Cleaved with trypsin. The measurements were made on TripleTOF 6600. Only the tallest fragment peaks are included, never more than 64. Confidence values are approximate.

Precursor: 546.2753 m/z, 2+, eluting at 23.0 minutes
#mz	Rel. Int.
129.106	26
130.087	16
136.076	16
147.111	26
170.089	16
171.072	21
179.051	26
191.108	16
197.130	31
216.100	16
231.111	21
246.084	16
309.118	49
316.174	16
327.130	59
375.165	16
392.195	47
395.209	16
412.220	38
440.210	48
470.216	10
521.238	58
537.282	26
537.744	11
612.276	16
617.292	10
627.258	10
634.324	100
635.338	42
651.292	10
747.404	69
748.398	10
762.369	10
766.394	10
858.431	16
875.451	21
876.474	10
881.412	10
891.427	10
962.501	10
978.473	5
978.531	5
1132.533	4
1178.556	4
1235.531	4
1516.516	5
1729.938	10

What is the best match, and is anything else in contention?
ESQILENMK (prob. 99%)

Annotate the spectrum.
130.087 (y1-NH3) | 147.111 (y1) | 327.130 (b3-H2O) | 375.165 (y3-NH3) | 392.195 (y3) | 440.210 (b4-H2O) | 521.238 (y4) | 617.292 (y5-NH3) | 634.324 (y5) | 747.404 (y6) | 858.431 (y7-NH3) | 875.451 (y7) | 962.501 (y8)

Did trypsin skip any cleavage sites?
None were missed.

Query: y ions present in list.
y1, y3, y4, y5, y6, y7 and y8.

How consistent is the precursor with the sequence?
From the calculated m/z, 546.2737, an error of +2.9 ppm follows.